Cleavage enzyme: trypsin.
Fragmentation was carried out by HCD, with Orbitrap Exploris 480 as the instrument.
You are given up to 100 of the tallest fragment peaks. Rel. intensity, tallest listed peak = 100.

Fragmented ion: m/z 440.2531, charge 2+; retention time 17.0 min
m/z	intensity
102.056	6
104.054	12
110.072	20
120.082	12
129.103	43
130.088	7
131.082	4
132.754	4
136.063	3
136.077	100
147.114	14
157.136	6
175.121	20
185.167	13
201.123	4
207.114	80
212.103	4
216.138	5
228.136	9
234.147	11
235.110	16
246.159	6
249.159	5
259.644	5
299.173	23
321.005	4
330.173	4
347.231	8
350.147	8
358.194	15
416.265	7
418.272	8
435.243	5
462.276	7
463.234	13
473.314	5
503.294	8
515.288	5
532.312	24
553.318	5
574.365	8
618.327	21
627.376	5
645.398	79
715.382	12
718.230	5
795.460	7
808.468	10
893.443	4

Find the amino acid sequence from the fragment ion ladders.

From precursor m/z 440.2531 and charge 2+, the neutral mass comes to 878.492 Da.

For the y series, read from the C-terminus and start from water plus a proton (19.018):
y1 147.114: +128.096 = K
y2 234.147: +87.033 = S
y3 347.231: +113.084 = L/I
y4 418.272: +71.041 = A
y5 532.312: +114.040 = N
y6 645.398: +113.086 = L/I
y7 808.468: +163.070 = Y
Between the last y ion and the whole peptide (MH+): 71.03 = A

Peptide matched to the spectrum: AYLNALSK, computed mass 878.486 Da. Telling L from I takes more than these masses.

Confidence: secure
Peaks accounted for: y1 = 147.114, y2 = 234.147, y3 = 347.231, y4 = 418.272, y5 = 532.312, y6 = 645.398, y7 = 808.468, b2 = 235.110, y1-18 = 129.103, y1-17 = 130.088, y2-18 = 216.138, y4-17(2+) = 201.123, y5-17 = 515.288, b7-18 = 715.382, a2 = 207.114, LN internal = 228.136, LNA internal = 299.173, immonium Y = 136.077